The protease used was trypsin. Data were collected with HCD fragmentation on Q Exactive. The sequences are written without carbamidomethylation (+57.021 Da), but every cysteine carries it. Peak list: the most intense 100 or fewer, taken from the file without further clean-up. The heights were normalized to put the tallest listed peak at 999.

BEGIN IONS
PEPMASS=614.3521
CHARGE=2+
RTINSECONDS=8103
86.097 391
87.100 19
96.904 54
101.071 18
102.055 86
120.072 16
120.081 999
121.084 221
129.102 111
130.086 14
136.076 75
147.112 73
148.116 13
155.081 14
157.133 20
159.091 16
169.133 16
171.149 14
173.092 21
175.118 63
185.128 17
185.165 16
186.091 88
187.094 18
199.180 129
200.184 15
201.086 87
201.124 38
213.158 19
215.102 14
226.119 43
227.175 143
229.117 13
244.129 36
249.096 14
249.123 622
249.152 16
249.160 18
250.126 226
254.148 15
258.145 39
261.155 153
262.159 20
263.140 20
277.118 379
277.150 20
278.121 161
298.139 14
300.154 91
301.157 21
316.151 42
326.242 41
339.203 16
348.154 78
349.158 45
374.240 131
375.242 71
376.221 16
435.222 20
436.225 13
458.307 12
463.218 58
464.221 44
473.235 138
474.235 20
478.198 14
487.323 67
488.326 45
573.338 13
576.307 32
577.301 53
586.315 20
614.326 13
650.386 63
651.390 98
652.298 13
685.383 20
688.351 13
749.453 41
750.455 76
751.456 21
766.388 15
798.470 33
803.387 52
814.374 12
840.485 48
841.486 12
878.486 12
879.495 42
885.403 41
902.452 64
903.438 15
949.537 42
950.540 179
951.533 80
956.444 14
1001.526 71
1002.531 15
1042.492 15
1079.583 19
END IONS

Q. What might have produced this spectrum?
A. ILVVDDDIAVR
Conf.: 99%
Alternative assignments: none

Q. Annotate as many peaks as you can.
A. 86.097 [imm(L/I)]; 87.100 [imm(L/I) isotope]; 175.118 [y1]; 199.180 [a2]; 200.184 [a2 isotope]; 227.175 [b2]; 326.242 [b3]; 458.307 [y4]; 573.338 [y5]; 688.351 [y6]; 803.387 [y7]; 902.452 [y8]; 1001.526 [y9]; 1002.531 [y9 isotope]
Apparently also in the isolation window: FEAEVYILNK (2+, m/z 613.33): 147.112 [y1]; 261.155 [y2]; 277.118 [b2]; 348.154 [b3]; 374.240 [y3]; 487.323 [y4]; 650.386 [y5]; 749.453 [y6]; 949.537 [y8]